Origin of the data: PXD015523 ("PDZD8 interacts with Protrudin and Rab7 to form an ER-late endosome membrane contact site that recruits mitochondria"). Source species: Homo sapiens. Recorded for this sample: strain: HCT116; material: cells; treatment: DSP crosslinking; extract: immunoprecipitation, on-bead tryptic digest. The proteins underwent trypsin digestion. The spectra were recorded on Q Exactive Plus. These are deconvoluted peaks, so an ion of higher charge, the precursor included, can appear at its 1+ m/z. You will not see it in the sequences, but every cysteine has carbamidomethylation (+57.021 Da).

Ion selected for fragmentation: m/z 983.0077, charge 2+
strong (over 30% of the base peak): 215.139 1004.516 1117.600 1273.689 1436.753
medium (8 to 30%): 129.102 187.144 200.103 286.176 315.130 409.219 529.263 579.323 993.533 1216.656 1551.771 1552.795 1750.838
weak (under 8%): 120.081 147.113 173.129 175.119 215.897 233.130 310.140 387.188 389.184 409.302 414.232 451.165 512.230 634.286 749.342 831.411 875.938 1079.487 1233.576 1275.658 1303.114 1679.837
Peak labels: y1 (175.119); y3 (409.219); y5 (579.323); y9 (1004.516); y10 (1117.600); y12 (1273.689); y13 (1436.753); y14 (1551.771); y15 (1679.837); y16^2 (875.938); b2 (215.139); b3 (286.176); b4 (414.232); b5 (529.263); b7 (749.342); b12 (1275.658); y15-18^2 (831.411); b5-17 (512.230); a2 (187.144); internal AQ (200.103); internal AQD (315.130); F immonium (120.081)
Top candidate: TIAQDYGVLKADE(-h2o)GISFR
Reliability: likely, 80%
Other candidates: TIAQDYGVLKAD(-h2o)EGISFR (unlikely, 5%)
The peaks do not settle the modification site.
Precursor neutral mass: 1964.001 Da